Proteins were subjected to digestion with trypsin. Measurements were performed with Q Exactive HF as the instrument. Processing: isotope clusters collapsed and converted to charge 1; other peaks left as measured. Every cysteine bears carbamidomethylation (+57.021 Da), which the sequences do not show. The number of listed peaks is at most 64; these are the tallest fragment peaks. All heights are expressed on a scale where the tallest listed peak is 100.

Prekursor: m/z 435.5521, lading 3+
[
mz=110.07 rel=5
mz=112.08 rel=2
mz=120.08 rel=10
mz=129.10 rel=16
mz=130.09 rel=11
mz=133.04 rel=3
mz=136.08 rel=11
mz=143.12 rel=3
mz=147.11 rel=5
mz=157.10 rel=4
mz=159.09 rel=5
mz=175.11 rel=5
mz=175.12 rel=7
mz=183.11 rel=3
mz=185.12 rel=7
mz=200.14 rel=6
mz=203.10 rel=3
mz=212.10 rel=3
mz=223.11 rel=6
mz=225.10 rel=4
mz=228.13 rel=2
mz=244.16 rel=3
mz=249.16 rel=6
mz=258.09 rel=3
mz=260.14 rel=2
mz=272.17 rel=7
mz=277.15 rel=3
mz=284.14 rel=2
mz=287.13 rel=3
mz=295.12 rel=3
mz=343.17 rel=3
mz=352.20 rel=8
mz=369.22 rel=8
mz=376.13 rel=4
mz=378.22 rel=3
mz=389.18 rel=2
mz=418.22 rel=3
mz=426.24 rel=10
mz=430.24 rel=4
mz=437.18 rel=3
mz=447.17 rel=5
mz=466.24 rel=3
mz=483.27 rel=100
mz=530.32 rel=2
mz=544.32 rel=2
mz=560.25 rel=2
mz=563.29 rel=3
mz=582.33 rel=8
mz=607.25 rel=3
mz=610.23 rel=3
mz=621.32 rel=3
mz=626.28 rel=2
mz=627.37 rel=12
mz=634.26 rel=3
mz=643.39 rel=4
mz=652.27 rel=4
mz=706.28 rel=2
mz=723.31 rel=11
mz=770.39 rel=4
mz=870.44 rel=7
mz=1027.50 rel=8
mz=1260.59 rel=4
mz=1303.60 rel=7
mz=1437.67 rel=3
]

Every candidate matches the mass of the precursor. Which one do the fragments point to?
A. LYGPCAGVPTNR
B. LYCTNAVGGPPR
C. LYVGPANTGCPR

B (LYCTNAVGGPPR).

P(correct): 0.99
Interpreted peaks: 129.10 [VG-CO internal] | 133.04 [imm(C(cam))] | 136.08 [imm(Y)] | 157.10 [VG internal] | 175.12 [y1] | 185.12 [y3(2+)] | 212.10 [GGP internal] | 228.13 [AVG internal] | 249.16 [a2] | 272.17 [y2] | 277.15 [b2] | 287.13 [TNA internal] | 352.20 [y3-NH3] | 369.22 [y3] | 376.13 [CTN internal] | 426.24 [y4] | 437.18 [b3] | 447.17 [CTNA internal] | 466.24 [y5-NH3] | 483.27 [y5] | 582.33 [y6] | 634.26 [b5-H2O] | 652.27 [b5] | 706.28 [b6-NH3] | 723.31 [b6]